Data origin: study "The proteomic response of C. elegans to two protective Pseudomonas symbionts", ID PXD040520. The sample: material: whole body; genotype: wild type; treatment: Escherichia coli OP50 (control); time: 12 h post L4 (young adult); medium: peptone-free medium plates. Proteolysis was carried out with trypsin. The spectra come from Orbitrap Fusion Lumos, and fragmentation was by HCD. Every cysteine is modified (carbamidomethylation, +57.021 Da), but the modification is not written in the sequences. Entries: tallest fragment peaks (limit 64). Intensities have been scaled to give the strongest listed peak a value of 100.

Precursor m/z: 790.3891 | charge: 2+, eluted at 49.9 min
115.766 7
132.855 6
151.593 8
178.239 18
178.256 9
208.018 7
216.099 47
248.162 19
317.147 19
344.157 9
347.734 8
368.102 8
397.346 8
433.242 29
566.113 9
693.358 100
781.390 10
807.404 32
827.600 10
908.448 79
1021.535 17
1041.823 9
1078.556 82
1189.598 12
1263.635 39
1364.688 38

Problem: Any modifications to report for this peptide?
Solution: No, nothing to report.

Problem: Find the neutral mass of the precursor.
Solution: 1578.764 Da, where the mass equals 2 times (m/z − 1.00728).

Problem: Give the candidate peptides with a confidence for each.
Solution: SQTGQGITNPYGQTK [0.99]

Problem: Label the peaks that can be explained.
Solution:
- 248.162: y2 +TK
- 433.242: y4 +GQ
- 693.358: y6 +PY
- 807.404: y7 +N
- 908.448: y8 +T
- 1021.535: y9 +I
- 1078.556: y10 +G
- 1263.635: y12 +GQ
- 1364.688: y13 +T
- 216.099: b2 +SQ
- 317.147: b3 +T
- 1189.598: y11-17
- 781.390: parent-18^2+
- 344.157: int. TGQG

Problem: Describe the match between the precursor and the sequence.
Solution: The m/z calculates to 790.3892, so the error is -0.1 ppm.